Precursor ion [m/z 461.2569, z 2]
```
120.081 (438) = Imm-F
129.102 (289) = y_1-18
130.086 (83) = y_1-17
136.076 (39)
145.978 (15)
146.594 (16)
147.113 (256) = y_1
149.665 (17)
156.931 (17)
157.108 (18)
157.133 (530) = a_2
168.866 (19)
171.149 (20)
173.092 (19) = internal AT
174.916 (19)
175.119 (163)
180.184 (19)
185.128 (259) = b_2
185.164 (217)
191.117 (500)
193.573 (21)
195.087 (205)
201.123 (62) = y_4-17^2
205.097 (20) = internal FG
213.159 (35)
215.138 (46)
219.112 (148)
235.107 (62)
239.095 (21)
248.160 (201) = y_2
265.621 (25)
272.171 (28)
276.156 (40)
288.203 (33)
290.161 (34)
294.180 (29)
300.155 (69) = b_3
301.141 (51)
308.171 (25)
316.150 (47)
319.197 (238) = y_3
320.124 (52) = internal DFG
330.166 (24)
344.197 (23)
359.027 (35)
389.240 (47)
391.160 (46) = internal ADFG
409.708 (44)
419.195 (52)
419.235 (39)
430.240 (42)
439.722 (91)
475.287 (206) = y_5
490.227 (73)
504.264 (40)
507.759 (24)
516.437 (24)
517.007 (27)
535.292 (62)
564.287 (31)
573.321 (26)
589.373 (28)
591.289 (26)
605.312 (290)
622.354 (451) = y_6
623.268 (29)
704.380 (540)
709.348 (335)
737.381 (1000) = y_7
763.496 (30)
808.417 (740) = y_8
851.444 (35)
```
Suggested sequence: LADFGVATK
Match confidence: 99%
Monoisotopic mass: 920.4967 Da
Mass error: +2.7 ppm
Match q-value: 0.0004
Observed mass: 920.499 Da

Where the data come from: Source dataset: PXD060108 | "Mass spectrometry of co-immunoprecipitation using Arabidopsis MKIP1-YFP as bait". Taxonomy: Arabidopsis thaliana. The sample: strain: Col-0; extract: anti-YFP co-immunoprecipitate. The digest was prepared with trypsin. Measured on Q Exactive. Fragment peaks have been charge-reduced to 1+ wherever their charge could be determined.